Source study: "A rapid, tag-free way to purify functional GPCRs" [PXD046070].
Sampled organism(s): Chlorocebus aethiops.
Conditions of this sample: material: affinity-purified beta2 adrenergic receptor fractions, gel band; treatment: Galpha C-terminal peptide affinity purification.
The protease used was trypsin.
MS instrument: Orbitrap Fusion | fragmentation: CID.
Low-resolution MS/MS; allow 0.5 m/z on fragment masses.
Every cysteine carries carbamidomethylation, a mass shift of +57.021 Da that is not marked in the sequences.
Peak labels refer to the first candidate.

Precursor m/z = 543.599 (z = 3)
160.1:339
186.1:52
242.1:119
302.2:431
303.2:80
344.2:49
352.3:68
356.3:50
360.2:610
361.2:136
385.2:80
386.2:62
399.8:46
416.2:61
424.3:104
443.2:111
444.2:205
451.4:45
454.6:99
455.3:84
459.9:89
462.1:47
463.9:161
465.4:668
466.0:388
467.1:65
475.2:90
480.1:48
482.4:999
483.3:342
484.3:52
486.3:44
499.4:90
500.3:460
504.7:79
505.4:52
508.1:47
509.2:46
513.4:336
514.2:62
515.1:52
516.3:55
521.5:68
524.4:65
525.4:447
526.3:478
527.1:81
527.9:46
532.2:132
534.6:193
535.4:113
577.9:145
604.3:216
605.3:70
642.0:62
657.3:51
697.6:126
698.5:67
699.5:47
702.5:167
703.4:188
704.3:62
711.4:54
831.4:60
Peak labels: y4 (475.2); y5 +E (604.3); y6 +V (703.4); y7 +Q (831.4); y7++ (416.2); y8++ +S (459.9); y9++ +L (516.3); b6 (711.4); b7++ +S (399.8); b8++ +Q (463.9); b9++ +V (513.4); b10++ +E (577.9); b11++ +Q (642.0); y5 M+1 (605.3); y6 M+1 (704.3)
Peptide: FHAQNLSQVEQDGR
Estimated confidence: 0.99
Runners-up: none in contention
PTMs: none | Theoretical neutral mass: 1627.7703 Da | Matched intensity: 17% | Backbone bonds with an ion: 7 of 13 | Source protein: Beta-2 adrenergic receptor (ADRB2, A0A0D9SEC3) | Residues: 240-253 | Measured neutral mass: 1627.775 Da | Residues the ladder does not order: F1-N5, D12-R14